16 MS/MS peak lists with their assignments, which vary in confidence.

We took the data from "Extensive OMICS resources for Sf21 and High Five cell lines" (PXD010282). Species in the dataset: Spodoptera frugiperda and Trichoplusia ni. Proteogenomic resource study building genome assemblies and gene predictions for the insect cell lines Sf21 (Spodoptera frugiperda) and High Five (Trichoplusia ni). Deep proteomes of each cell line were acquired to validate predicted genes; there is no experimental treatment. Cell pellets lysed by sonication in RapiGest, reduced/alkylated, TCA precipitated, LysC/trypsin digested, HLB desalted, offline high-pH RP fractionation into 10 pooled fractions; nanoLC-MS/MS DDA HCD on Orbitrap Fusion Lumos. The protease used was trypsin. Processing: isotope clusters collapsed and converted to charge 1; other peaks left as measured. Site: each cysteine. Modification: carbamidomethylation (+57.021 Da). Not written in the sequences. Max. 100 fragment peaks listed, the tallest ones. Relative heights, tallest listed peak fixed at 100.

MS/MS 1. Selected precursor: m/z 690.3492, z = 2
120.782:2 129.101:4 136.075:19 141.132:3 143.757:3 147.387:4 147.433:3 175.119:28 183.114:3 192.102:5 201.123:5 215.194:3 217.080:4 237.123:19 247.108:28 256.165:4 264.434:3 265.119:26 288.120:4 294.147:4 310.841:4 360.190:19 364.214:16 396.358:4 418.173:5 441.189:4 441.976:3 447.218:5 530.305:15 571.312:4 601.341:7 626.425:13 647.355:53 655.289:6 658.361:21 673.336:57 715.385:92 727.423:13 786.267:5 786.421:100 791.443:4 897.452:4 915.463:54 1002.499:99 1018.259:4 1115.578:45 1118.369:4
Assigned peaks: 175.119 y1 +R; 530.305 y6; 601.341 y7 +A; 658.361 y8 +G; 715.385 y9 +G; 786.421 y10 +A; 915.463 y11 +E; 1002.499 y12 +S; 1115.578 y13 +L; 265.119 b2 +YT; 897.452 y11-H2O; 247.108 b2-H2O; 360.190 b3-H2O; 447.218 b4-H2O; 237.123 a2; 183.114 internal-LS-H2O; 201.123 internal-LS; 217.080 internal-SE; 288.120 internal-SEA; 136.075 imm(Y)
Assignment: YTLSEAGGAGGGALR [99%]
Error: -0.2 ppm
Backbone bonds with an ion: 9 of 14

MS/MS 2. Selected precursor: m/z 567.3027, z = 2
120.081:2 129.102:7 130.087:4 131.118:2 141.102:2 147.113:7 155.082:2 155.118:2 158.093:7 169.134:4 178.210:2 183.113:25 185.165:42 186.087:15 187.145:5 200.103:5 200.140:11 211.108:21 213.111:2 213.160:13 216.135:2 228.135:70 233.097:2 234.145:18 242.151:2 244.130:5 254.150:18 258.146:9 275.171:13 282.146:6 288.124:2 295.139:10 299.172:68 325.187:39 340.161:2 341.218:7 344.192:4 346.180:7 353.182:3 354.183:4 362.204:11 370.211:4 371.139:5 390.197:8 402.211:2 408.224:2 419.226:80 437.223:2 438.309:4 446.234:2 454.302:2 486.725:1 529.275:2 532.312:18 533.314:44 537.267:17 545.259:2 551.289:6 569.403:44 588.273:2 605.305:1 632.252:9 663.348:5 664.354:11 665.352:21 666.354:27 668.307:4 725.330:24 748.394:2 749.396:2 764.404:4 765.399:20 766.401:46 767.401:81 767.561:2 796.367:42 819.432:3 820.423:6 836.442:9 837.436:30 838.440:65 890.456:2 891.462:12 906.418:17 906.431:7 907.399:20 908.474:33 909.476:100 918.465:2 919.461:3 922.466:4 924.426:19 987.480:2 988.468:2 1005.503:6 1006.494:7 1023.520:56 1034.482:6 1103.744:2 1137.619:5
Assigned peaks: 147.113 y1 +K; 234.145 y2 +S; 362.204 y3 +Q; 419.226 y4 +G; 532.312 y5 +L; 663.348 y6 +M; 764.404 y7 +T; 228.135 b2 +LN; 299.172 b3 +A; 370.211 b4 +A; 987.480 b10; 129.102 y1-H2O; 130.087 y1-NH3; 216.135 y2-H2O; 344.192 y3-H2O; 258.146 y5-NH3^2; 211.108 b2-NH3; 282.146 b3-NH3; 353.182 b4-NH3; 200.140 a2; 244.130 internal-AAT; 346.180 internal-TML
Assignment: LNAATMLGQSK [99%]
Error: -0.2 ppm
Backbone bonds with an ion: 9 of 10

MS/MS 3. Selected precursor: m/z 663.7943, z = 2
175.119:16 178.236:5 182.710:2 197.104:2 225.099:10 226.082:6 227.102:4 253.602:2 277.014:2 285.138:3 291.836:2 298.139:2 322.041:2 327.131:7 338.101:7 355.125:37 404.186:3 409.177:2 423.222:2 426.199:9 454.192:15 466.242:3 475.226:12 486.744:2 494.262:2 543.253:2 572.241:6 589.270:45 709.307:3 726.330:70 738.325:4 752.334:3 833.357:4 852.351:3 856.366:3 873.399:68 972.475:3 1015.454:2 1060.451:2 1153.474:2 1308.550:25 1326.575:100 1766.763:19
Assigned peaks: 175.119 y1 +R; 404.186 y3 +ND; 475.226 y4 +A; 589.270 y5 +N; 726.330 y6 +H; 873.399 y7 +F; 972.475 y8 +V; 486.744 y8^2; 226.082 b2 +[Gln->pyro-Glu]-QN; 355.125 b3 +E; 454.192 b4 +V; 738.325 b6 +FH; 852.351 b7 +N; 572.241 y5-NH3; 709.307 y6-NH3; 856.366 y7-NH3; 338.101 b3-NH3; 327.131 a3; 426.199 a4; 285.138 internal-FH
Assignment: [Gln->pyro-Glu]-QNEVFHNANDR [99%]
Error: -0.6 ppm
Backbone bonds with an ion: 8 of 10

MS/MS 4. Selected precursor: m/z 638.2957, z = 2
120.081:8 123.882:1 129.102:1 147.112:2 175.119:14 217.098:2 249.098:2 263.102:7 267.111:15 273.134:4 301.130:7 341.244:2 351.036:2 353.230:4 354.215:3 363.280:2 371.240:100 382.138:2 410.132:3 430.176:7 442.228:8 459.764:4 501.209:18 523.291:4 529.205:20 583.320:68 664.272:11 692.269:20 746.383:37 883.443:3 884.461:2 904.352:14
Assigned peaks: no assignments
Assignment: no confident match

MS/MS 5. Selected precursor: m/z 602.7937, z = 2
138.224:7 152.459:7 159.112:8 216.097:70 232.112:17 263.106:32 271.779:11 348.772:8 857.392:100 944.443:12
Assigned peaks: no assignments
Assignment: unassigned

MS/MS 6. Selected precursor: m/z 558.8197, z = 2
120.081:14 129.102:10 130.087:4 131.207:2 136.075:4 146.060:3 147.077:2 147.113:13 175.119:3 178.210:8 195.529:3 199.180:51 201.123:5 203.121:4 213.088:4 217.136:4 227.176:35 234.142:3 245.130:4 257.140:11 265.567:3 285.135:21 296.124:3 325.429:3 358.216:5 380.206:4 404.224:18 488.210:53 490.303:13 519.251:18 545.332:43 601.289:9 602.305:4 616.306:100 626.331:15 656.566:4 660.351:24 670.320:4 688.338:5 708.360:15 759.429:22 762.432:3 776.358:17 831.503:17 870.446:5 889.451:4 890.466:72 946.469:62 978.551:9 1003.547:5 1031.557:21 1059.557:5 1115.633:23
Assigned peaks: 147.113 y1 +K; 234.142 y2 +S; 545.332 y5 +PTL; 660.351 y6 +D; 759.429 y7 +V; 890.466 y8 +M; 1003.547 y9 +L; 227.176 b2 +LL; 358.216 b3 +M; 129.102 y1-H2O; 130.087 y1-NH3; 199.180 a2
Assignment: LLMVDPTLSK [98%]
Error: -1.1 ppm
Backbone bonds with an ion: 7 of 9

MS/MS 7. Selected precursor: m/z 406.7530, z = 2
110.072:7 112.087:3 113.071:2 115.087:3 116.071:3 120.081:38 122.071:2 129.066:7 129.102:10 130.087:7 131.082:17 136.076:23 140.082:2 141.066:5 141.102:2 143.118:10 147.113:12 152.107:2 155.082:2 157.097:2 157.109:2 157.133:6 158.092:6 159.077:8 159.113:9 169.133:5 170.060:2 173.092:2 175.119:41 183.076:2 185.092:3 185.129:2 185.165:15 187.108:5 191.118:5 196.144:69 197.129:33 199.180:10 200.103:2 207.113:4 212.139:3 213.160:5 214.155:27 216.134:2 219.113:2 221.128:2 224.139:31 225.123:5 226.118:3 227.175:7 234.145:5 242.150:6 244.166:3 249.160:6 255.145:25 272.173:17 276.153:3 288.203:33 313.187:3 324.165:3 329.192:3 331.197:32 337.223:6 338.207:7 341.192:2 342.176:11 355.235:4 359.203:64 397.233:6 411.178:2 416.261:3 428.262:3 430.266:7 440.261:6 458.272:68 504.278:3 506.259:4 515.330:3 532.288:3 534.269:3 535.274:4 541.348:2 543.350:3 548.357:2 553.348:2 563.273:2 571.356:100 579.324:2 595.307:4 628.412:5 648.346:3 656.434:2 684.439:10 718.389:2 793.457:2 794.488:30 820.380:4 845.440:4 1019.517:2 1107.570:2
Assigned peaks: 175.119 y1 +R; 272.173 y2 +P; 359.203 y3 +S; 458.272 y4 +V; 571.356 y5 +L; 684.439 y6 +L; 242.150 b2 +QL; 355.235 b3 +L; 157.109 y1-H2O; 158.092 y1-NH3; 255.145 y2-NH3; 341.192 y3-H2O; 342.176 y3-NH3; 440.261 y4-H2O; 221.128 y4-NH3^2; 553.348 y5-H2O; 224.139 b2-H2O; 225.123 b2-NH3; 337.223 b3-H2O; 338.207 b3-NH3; 214.155 a2; 157.097 internal-SP-CO; 159.113 internal-VS-CO; 185.092 internal-SP; 185.165 internal-LV-CO; 187.108 internal-VS; 199.180 internal-LL-CO; 213.160 internal-LV; 227.175 internal-LL; 112.087 imm(R-NH3)
Assignment: QLLVSPR [95%]
Error: -0.2 ppm
Backbone bonds with an ion: 6 of 6

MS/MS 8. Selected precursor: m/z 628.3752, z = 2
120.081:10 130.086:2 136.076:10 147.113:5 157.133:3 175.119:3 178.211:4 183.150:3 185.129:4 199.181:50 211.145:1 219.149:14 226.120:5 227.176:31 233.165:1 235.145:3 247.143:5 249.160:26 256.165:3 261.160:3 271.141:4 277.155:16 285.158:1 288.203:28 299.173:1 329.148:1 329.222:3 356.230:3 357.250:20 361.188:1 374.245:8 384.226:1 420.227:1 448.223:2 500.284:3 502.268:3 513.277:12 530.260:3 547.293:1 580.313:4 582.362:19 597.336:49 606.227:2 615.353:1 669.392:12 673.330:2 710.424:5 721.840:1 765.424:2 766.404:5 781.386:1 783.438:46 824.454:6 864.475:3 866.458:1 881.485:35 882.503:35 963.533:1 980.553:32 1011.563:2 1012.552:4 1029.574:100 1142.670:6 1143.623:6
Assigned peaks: 147.113 y1 +K; 357.250 y3 +PI; 582.362 y5 +PQ; 669.392 y6 +S; 783.438 y7 +N; 882.503 y8 +V; 1029.574 y9 +F; 227.176 b2 +II; 374.245 b3 +F; 130.086 y1-NH3; 765.424 y7-H2O; 766.404 y7-NH3; 1011.563 y9-H2O; 1012.552 y9-NH3; 356.230 b3-H2O; 881.485 b8-H2O; 199.181 a2; 183.150 internal-PI-CO; 211.145 internal-PI; 219.149 internal-FV-CO; 226.120 internal-PQ; 233.165 internal-IF-CO; 247.143 internal-FV; 261.160 internal-IF; 361.188 internal-FVN; 448.223 internal-FVNS; 120.081 imm(F)
Assignment: IIFVNSPQPIK [99%]
Error: +1.8 ppm
Backbone bonds with an ion: 7 of 10

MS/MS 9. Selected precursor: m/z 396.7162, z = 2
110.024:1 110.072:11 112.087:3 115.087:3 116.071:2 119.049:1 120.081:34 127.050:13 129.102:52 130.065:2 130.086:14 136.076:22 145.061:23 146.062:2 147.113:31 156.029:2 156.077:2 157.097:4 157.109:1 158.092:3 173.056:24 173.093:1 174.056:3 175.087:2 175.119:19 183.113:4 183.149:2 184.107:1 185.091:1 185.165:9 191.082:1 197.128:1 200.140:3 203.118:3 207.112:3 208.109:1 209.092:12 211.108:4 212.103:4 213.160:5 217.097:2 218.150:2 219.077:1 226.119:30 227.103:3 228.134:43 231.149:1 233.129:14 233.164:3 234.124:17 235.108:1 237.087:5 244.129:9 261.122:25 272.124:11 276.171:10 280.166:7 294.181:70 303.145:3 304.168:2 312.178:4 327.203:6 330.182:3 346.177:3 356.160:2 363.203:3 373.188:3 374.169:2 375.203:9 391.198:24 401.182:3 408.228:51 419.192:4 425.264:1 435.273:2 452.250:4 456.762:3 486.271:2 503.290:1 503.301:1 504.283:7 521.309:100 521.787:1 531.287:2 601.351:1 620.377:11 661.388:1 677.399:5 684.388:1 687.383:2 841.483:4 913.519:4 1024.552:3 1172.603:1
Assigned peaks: 147.113 y1 +K; 294.181 y2 +F; 408.228 y3 +N; 521.309 y4 +I; 620.377 y5 +V; 677.399 y6 +G; 173.056 b2 +DG; 272.124 b3 +V; 129.102 y1-H2O; 130.086 y1-NH3; 276.171 y2-H2O; 391.198 y3-NH3; 503.301 y4-H2O; 504.283 y4-NH3; 145.061 a2; 244.129 a3; 157.097 internal-GV; 185.165 internal-VI-CO; 200.140 internal-IN-CO; 213.160 internal-VI; 228.134 internal-IN; 327.203 internal-VIN; 375.203 internal-INF; 120.081 imm(F); 146.062 a2+i
Assignment: DGVINFK [95%]
Error: +0.1 ppm
Backbone bonds with an ion: 6 of 6

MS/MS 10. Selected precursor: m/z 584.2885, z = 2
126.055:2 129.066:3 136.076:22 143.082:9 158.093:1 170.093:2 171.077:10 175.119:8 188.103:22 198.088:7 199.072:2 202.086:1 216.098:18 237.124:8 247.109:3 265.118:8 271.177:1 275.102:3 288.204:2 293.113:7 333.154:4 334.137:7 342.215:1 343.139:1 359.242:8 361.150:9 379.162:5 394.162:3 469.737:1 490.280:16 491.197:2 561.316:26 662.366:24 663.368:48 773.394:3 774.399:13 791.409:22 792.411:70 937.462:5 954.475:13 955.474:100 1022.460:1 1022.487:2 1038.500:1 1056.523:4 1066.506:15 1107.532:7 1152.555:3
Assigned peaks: no assignments
Assignment: not identified

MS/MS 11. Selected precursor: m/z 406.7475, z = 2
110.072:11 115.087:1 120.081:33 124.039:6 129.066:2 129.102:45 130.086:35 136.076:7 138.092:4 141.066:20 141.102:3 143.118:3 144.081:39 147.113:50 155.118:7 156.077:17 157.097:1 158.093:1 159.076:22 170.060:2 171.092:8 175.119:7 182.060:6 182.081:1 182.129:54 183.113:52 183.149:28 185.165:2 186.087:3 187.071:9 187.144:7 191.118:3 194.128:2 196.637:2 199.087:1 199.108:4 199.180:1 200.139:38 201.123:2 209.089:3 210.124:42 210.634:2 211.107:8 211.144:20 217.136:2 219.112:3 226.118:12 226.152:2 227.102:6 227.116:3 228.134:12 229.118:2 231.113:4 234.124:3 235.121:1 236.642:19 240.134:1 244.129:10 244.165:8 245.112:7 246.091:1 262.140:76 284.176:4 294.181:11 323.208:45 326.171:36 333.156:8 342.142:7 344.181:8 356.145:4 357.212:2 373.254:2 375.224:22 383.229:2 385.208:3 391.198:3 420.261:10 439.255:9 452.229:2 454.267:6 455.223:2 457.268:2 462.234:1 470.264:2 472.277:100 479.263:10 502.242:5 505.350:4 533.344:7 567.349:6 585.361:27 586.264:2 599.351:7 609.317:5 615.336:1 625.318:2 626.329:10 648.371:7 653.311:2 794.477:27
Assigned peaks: 147.113 y1 +K; 262.140 y2 +D; 375.224 y3 +L; 472.277 y4 +P; 236.642 y4^2; 585.361 y5 +L; 228.134 b2 +QV; 129.102 y1-H2O; 130.086 y1-NH3; 244.129 y2-H2O; 245.112 y2-NH3; 357.212 y3-H2O; 454.267 y4-H2O; 567.349 y5-H2O; 284.176 y5-H2O^2; 210.124 b2-H2O; 211.107 b2-NH3; 323.208 b3-H2O; 420.261 b4-H2O; 533.344 b5-H2O; 648.371 b6-H2O; 200.139 a2; 183.149 internal-LP-CO; 201.123 internal-LD-CO; 211.144 internal-LP; 229.118 internal-LD; 326.171 internal-PLD; 439.255 internal-LPLD
Assignment: QVLPLDK [90%]
Error: +0.1 ppm
Backbone bonds with an ion: 5 of 6

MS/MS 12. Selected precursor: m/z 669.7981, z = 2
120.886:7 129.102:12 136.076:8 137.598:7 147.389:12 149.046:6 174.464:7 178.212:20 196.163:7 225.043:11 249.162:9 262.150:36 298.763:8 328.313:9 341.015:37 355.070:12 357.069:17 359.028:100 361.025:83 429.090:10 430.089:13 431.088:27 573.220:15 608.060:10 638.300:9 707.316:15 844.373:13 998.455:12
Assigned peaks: no assignments
Assignment: unknown

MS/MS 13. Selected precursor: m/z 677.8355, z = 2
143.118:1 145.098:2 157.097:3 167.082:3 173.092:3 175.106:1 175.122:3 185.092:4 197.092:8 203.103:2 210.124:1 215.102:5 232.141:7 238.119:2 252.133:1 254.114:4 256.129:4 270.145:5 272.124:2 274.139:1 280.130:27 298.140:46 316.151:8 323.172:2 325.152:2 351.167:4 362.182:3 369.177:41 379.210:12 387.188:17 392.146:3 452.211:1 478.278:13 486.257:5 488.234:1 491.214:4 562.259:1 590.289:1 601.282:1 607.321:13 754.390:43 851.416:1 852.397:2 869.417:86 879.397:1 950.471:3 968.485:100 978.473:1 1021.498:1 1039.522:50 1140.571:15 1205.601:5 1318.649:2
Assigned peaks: no assignments
Assignment: no reliable match

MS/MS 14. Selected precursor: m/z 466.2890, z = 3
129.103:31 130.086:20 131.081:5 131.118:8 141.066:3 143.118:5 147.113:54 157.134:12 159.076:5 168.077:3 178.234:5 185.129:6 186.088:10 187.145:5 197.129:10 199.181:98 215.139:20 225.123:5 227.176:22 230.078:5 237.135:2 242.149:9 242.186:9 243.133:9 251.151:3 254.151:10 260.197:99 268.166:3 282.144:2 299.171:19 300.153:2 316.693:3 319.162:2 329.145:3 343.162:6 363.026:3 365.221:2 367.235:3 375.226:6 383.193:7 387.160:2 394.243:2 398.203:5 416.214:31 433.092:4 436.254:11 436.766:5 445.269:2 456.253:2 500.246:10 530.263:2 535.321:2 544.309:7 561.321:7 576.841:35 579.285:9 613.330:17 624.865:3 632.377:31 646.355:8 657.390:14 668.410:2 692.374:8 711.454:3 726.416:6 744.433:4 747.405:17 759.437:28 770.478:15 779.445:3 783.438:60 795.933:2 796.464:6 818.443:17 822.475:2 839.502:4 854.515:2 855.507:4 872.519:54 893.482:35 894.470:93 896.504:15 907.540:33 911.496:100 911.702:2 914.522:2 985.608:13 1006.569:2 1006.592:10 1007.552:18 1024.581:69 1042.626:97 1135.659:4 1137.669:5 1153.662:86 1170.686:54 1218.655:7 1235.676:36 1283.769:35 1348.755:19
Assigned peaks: 147.113 y1 +K; 260.197 y2 +I; 375.226 y3 +D; 646.355 y5 +RD; 759.437 y6 +L; 872.519 y7 +L; 436.766 y7^2; 985.608 y8 +I; 1042.626 y9 +G; 1170.686 y10 +Q; 1283.769 y11 +L; 227.176 b2 +LL; 1137.669 b10; 129.103 y1-H2O; 130.086 y1-NH3; 242.186 y2-H2O; 854.515 y7-H2O; 1153.662 y10-NH3; 576.841 y10-H2O^2; 394.243 b4-H2O; 199.181 a2; 186.088 internal-QG; 242.149 internal-LQ; 299.171 internal-LQG; 387.160 internal-RDD; 500.246 internal-LRDD
Assignment: LLQGILLRDDIK [99%]
Error: +0.2 ppm
Backbone bonds with an ion: 10 of 11

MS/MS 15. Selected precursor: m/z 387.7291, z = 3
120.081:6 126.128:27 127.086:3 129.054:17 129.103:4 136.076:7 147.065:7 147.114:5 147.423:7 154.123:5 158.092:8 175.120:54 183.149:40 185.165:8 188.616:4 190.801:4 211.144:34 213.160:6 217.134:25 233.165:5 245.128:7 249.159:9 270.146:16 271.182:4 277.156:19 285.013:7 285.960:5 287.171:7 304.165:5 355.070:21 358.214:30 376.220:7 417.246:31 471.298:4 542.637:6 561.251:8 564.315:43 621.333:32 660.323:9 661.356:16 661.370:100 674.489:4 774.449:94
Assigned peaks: no assignments
Assignment: no reliable match

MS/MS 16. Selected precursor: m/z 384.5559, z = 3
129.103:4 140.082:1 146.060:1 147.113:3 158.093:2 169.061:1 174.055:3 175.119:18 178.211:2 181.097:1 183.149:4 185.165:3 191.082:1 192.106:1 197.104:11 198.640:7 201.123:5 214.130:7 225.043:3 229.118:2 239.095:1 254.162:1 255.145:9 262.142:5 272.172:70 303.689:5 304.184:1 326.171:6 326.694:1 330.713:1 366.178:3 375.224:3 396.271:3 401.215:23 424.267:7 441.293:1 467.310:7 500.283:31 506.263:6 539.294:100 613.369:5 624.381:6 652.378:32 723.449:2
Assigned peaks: 175.119 y1 +R; 272.172 y2 +P; 500.283 y4 +DL; 254.162 b2 +RP; 652.378 b6; 326.694 b6^2; 158.093 y1-NH3; 255.145 y2-NH3; 624.381 a6; 201.123 internal-DL-CO; 229.118 internal-DL; 326.171 internal-DLP
Assignment: RPVVAEDLPR [55%]; other [45%]